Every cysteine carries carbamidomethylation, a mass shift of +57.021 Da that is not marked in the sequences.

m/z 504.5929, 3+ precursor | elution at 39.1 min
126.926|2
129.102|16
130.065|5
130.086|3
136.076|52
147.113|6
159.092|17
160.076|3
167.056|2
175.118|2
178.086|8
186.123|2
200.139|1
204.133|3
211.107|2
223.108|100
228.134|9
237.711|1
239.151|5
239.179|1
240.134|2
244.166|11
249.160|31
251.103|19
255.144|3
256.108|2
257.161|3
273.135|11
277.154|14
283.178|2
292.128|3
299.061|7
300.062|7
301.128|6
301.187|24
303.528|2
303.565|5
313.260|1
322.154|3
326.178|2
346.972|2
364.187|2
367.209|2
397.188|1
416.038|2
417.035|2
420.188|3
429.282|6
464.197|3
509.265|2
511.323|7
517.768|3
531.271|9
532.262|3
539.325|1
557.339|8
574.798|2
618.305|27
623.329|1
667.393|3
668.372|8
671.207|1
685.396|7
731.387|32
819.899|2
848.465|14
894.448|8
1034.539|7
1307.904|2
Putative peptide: SYLNWYQQKPGK (very strong)
Formula: C71H102N18O19
Precursor error: +0.0 ppm
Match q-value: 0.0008
Species: Homo sapiens
Measured neutral mass: 1510.757 Da
Residues the ladder does not order: S1-Y2
Peak labels:
ion	m/z
y1-H2O	129.10
y1-NH3	130.09
Y immonium	136.08
y1	147.11
W immonium	159.09
y2-H2O	186.12
LN-CO internal	200.14
y2	204.13
a2	223.11
LN internal	228.13
YL-CO internal	249.16
b2	251.10
QK internal	257.16
NW-CO internal	273.14
YL internal	277.15
y3-H2O	283.18
YQ internal	292.13
NW internal	301.13
y3	301.19
b3	364.19
YQQ internal	420.19
y4	429.28
y8-NH3 2+	509.27
y8 2+	517.77
y5	557.34
y9 2+	574.80
y6-NH3	668.37
y6	685.40
y7	848.47
y8	1034.54

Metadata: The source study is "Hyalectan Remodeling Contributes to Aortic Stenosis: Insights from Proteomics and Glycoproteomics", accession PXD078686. The sample under study is from Homo sapiens. Conditions of this sample: material: aortic valve leaflet; extract: 4 M guanidine hydrochloride extract (core matrisome), deglycosylated. Digestion: trypsin. Precursors were fragmented using HCD; instrument: Q Exactive HF.